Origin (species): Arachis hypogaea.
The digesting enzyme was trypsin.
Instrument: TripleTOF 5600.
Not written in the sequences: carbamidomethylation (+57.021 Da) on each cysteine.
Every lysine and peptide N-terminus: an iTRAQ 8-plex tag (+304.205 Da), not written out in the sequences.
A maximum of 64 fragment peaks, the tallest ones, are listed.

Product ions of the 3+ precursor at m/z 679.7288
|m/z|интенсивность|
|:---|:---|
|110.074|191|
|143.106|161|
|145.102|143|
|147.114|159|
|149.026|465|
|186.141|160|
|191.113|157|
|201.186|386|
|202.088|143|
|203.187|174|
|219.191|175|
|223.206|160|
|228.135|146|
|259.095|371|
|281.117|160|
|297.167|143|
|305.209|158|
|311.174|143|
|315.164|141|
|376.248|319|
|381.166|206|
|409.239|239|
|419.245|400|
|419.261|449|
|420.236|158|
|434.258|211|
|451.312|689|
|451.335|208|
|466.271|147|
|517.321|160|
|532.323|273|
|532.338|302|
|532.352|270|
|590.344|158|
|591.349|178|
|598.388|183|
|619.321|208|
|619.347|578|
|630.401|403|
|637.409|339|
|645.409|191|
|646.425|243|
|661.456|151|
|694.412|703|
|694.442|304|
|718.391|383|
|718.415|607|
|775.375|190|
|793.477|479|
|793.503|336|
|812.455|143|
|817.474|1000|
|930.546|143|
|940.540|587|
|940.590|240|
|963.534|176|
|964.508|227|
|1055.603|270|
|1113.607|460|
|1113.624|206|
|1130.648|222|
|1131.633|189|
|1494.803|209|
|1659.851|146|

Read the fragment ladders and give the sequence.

In neutral form, the 3+ precursor at m/z 679.7288 has a mass of 2036.165 Da.

y ions in order from the C-terminus, measured from water plus a proton (19.018):
y1 451.312: +432.294 = K(+304.21)
y2 637.409: +186.097 = W
y3 694.412: +57.003 = G
y4 793.477: +99.065 = V
Step from the last y ion to MH+: 1243.69 = an open gap

b series, reading in from the N-terminus, initial value a proton (1.007):
b1 434.258: +433.251 = E with the terminal +304.21
b3 619.347: +185.089 = a gap (could be A + N, or G + Q, in either order)
b4 718.415: +99.068 = V
b5 817.474: +99.059 = V
b6 930.546: +113.072 = L/I
b8 1131.633: +201.087 = a gap (could be N + S, in either order)

Given the precursor mass, the b ion at 1131.633 and the y ion at 793.477 break bonds that are 113.07 apart: L/I

Combined: E{185.089}VVL{201.087}LVGWK. These steps give only the mass of each gap. L stands for leucine or isoleucine, which have the same mass.

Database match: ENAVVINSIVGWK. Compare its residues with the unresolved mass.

- NA: calculated 185.080, observed 185.089
- NS: calculated 201.075, observed 201.087
Its calculated mass is 2036.188 Da, and the precursor gives 2036.165.

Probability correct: 0.99
Peak identities: {"int. INS": 315.164, "b1": 434.258, "y1": 451.312, "a3": 591.349, "b3": 619.347, "y2": 637.409, "y3": 694.412, "b4": 718.415, "y4": 793.477, "b5": 817.474, "b6": 930.546, "b8-18": 1113.624, "b8": 1131.633}